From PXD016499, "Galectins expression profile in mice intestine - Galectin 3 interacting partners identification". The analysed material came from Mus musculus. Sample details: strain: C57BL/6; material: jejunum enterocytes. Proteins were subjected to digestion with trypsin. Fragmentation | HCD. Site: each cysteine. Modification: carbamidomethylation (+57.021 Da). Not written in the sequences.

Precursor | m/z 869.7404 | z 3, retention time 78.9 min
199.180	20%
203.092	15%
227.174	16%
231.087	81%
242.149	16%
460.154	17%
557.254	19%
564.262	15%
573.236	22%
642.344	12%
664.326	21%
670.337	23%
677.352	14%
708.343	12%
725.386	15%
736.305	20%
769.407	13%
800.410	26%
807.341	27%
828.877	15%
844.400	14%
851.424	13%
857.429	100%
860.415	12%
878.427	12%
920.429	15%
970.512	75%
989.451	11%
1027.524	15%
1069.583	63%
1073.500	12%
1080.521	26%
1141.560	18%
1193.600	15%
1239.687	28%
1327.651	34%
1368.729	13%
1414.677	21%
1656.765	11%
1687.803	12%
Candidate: AHDGGIYAISWSPDSTHLLSASGDK with a sodium ion in place of a proton (+21.982 Da); the site is not settled
Confidence: low, 40%
Alternative assignments: other (low, 60%)
Matched peaks: {"b5": 460.154, "y6": 564.262, "b6": 573.236, "y13++": 664.326, "y7": 677.352, "b7": 736.305, "b8": 807.341, "y16++": 844.400, "b9": 920.429, "b10-H2O": 989.451, "y13": 1327.651, "y14": 1414.677, "y16": 1687.803}